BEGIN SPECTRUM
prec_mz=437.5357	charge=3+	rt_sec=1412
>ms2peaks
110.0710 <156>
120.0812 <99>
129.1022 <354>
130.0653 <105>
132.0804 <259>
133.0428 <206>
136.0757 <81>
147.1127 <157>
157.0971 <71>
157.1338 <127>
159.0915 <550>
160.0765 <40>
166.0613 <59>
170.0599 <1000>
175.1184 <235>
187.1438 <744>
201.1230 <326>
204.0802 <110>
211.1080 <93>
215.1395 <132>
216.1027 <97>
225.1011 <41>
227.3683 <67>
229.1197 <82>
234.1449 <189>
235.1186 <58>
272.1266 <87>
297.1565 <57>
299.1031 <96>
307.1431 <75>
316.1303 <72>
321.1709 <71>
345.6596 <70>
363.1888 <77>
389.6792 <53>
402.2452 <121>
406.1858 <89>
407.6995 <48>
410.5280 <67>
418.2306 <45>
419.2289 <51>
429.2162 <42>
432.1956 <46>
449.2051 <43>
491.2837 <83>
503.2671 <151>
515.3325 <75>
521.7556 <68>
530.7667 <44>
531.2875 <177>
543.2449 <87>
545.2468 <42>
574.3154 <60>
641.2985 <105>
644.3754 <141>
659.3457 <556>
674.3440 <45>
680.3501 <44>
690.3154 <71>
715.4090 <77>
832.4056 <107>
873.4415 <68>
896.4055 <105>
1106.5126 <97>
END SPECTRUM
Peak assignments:
  147.1127 y1 +K
  234.1449 y2 +S
  363.1888 y3 +E
  491.2837 y4 +K
  896.4055 y7 +EEM(+15.99)
  316.1303 b2 +WE
  129.1022 y1-H2O
  832.4056 y7-CH4SO
  1106.5126 y9-H2O
  159.0915 W immonium
Sequence: WEVEEM(+15.99)KESK [0.99]
Chemical formula: C56H87N13O21S | Error: -0.6 ppm | Bonds covered: 6 of 9 | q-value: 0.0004 | Neutral mass: 1309.585 Da | Residues the ladder does not order: W1-E2, E4-M6
Probably co-isolated: C(+57.02)AELQVR, charge 2, m/z 438.22; its peaks: y1 175.1184, y3 402.2452, y4 515.3325, y5 644.3754, y6 715.4090

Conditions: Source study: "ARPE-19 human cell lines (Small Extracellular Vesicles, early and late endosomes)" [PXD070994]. The material is from Homo sapiens. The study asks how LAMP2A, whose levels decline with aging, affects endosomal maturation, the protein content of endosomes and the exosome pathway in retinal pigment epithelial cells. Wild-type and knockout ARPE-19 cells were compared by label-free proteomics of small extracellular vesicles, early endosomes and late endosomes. The sample: strain: ARPE-19; material: late endosomes; genotype: wild type. Digestion: trypsin. Spectra were acquired on Q Exactive HF.